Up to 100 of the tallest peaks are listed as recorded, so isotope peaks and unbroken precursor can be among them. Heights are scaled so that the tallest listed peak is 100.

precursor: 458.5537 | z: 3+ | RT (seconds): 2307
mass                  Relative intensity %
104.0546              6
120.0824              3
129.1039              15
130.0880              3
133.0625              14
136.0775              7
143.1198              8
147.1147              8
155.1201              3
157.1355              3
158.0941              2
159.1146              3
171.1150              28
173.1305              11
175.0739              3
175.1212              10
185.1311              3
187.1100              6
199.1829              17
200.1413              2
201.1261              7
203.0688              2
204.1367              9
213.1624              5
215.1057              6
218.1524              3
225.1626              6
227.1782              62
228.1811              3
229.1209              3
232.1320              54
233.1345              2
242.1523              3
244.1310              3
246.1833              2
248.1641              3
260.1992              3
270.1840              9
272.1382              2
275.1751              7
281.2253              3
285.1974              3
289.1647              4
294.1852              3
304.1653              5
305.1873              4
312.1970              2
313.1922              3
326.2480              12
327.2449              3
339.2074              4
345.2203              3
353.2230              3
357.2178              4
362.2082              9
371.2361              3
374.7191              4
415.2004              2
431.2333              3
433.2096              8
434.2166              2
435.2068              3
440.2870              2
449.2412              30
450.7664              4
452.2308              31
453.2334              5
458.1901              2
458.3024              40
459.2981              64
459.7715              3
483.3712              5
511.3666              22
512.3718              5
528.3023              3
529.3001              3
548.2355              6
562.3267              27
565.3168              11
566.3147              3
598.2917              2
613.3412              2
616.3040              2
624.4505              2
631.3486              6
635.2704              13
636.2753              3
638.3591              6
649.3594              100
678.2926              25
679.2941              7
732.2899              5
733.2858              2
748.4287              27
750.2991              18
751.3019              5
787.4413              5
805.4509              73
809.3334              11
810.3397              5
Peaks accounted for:
y1	175.1212
y2	289.1647
y3	452.2308
y4	565.3168
b5	678.2926
b6	809.3334
y1-NH3	158.0941
y2-NH3	272.1382
y3-H2O	434.2166
y3-NH3	435.2068
imm M	104.0546
imm Y	136.0775
y3 13C	453.2334
y4 13C	566.3147
b5 13C	679.2941
b6 13C	810.3397
Interpretation: NRYEDMIYNR (90%)
Modified residues: none
Molecular formula: C58H88N18O19S
Calculated mass: 1372.6194 Da
Order not shown by the fragments: N1-D5
Likely interfering peptide: KVVLAIDSDEER, 3+, precursor 458.58. Ions: y2 304.1653, b3 327.2449, y3 433.2096, b5 511.3666, y4 548.2355, b6 624.4505, y5 635.2704, y6 750.2991

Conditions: Conditions of this sample: material: bacterial cells; medium: meat simulation medium; time: exponential growth phase. Proteins were proteolysed with trypsin. Recorded with HCD fragmentation (instrument: Q Exactive HF-X).